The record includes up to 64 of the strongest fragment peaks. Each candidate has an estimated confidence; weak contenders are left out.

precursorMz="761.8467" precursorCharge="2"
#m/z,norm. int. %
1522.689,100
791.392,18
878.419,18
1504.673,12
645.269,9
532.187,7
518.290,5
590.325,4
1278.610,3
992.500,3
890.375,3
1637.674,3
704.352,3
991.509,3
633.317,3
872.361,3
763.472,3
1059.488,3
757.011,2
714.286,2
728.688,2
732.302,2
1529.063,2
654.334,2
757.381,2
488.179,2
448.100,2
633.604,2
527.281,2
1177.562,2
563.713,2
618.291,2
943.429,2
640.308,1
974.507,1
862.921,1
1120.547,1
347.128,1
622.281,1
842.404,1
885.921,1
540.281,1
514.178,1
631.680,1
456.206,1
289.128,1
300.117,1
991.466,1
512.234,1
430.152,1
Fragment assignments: 518.29 (y3); 633.32 (y4); 704.35 (y5); 791.39 (y6); 878.42 (y7); 991.51 (y8); 1120.55 (y9); 1177.56 (y10); 1278.61 (y11); 532.19 (b5); 645.27 (b6); 732.30 (b7); 890.38 (b9); 514.18 (b5-H2O); 714.29 (b7-H2O); 872.36 (b9-H2O); 1522.69 (p)
First choice: DETGELSSADEK[hydroxyisobutyryl]R 0.90
Modified residues: hydroxyisobutyrylation on K12
Elemental formula: C60H99N17O29
Source protein: Regulator of nonsense transcripts 1 (Upf1, Q9EPU0)
Residues: 588-600
Organism: Mus musculus
Residues the ladder does not order: D1-E2, E11-R13

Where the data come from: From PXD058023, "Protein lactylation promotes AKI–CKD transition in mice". Sample origin: Mus musculus. Sample details: material: kidney. The proteins underwent trypsin digestion. Mass spectrometer: timsTOF Pro. Fragments with a clear isotope pattern were recalculated as singly charged ions.